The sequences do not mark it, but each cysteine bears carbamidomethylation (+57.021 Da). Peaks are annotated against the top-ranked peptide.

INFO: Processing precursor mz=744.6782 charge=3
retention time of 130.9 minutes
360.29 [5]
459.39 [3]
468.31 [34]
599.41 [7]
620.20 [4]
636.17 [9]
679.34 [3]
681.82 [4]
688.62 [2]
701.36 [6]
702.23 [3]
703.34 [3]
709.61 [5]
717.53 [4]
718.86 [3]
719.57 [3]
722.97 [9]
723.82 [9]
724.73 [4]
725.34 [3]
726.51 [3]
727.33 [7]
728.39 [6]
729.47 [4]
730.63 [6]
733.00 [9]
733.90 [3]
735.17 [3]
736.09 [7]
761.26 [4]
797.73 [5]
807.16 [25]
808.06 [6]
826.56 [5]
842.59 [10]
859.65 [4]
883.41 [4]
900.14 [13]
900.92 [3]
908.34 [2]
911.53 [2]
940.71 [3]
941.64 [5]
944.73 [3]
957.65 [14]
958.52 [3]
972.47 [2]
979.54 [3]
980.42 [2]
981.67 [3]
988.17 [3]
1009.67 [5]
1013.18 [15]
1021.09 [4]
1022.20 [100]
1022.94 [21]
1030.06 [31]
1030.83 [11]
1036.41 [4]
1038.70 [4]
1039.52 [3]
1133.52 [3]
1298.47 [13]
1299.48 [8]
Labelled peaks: y13++ at 807.16, y14++ at 842.59, y15++ at 900.14, y16++ at 957.65, y17++ at 1022.20, b5 at 620.20, y17-H2O++ at 1013.18
Possible identities:
1) (+42.01)-M(+15.99)EDDAPEFMEIHEIVIQK (90%)
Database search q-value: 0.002
Order taken from the database: P6-K18

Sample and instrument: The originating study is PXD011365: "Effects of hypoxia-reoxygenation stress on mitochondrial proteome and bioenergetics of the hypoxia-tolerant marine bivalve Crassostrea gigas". The sample was prepared from Magallana gigas. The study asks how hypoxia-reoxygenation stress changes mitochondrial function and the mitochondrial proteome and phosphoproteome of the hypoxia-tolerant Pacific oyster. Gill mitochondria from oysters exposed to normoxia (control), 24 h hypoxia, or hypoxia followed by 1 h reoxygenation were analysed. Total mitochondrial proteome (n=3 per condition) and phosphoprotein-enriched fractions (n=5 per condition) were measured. Sample details: material: gill mitochondria; extract: phosphoprotein-enriched mitochondrial proteins. Enzyme: trypsin. The technique used to fragment the peptides was CID. Low-resolution MS/MS; allow 0.5 m/z on fragment masses.